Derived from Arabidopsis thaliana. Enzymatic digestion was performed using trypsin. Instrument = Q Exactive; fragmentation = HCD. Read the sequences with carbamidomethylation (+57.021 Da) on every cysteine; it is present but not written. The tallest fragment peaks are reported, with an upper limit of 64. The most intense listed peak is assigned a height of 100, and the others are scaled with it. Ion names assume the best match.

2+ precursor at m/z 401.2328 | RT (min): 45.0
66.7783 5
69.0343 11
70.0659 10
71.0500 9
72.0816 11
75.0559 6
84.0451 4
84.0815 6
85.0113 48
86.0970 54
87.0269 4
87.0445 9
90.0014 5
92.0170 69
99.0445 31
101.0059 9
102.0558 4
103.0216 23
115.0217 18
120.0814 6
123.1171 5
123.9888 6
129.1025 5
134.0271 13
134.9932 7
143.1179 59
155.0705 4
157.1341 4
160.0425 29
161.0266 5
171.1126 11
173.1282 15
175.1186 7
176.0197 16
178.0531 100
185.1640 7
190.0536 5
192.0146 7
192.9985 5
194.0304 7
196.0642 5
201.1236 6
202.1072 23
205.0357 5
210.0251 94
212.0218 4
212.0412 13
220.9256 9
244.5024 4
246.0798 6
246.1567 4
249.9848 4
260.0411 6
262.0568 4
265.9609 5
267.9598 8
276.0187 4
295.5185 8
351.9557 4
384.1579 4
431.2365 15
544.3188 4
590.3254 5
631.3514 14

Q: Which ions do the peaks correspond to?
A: immonium L/I = 86.0970; a2 = 143.1179; b2 = 171.1126; y1 = 175.1186; y2 = 246.1567; y4 = 431.2365; y5 = 544.3188; y6 = 631.3514

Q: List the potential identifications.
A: GISINAAR 99%